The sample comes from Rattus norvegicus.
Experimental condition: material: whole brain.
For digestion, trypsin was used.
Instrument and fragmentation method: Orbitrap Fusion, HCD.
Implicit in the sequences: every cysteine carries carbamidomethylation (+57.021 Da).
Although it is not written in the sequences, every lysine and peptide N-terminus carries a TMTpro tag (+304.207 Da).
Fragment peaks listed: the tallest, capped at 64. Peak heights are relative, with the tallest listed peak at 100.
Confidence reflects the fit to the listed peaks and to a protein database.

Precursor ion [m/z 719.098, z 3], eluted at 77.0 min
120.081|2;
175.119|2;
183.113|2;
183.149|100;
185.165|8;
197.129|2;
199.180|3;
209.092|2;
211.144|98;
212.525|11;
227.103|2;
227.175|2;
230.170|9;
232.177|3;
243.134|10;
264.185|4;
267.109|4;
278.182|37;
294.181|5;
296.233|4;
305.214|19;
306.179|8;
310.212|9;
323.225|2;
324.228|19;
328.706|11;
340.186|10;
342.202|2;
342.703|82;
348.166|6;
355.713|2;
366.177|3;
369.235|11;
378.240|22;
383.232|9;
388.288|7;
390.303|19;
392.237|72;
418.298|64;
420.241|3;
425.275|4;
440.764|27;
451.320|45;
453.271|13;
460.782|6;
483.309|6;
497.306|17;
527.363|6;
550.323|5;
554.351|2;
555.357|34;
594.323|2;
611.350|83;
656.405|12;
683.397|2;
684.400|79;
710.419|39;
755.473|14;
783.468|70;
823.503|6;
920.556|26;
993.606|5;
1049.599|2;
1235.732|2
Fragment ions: 451.320: y1 | 611.350: y2 | 306.179: y2 2+ | 710.419: y3 | 355.713: y3 2+ | 823.503: y4 | 920.556: y5 | 460.782: y5 2+ | 1049.599: y6 | 418.298: b1 | 555.357: b2 | 278.182: b2 2+ | 684.400: b3 | 342.703: b3 2+ | 783.468: b4 | 392.237: b4 2+ | 440.764: b5 2+ | 993.606: b6 | 497.306: b6 2+ | 1235.732: b8 | 594.323: y2-NH3 | 383.232: b4-H2O 2+ | 390.303: a1 | 527.363: a2 | 656.405: a3 | 755.473: a4 | 183.149: int. PL-CO | 197.129: int. VP | 199.180: int. LL-CO | 209.092: int. EP-H2O | 211.144: int. PL | 227.103: int. EP | 227.175: int. LL | 243.134: int. LE | 267.109: int. HE | 310.212: int. VPL | 324.228: int. PLL | 340.186: int. LEP | 348.166: int. HEV-H2O | 366.177: int. HEV | 453.271: int. PLLE | 550.323: int. PLLEP | 305.214: intact tag
Shortlist:
1. IHEVPLLEPLVCK, probability 99%
Modifications: only the fixed ones
Explained intensity: 90%
Cleavages seen: 12 of 12
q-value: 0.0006
Precursor neutral mass: 2154.272 Da
Residues the ladder does not order: none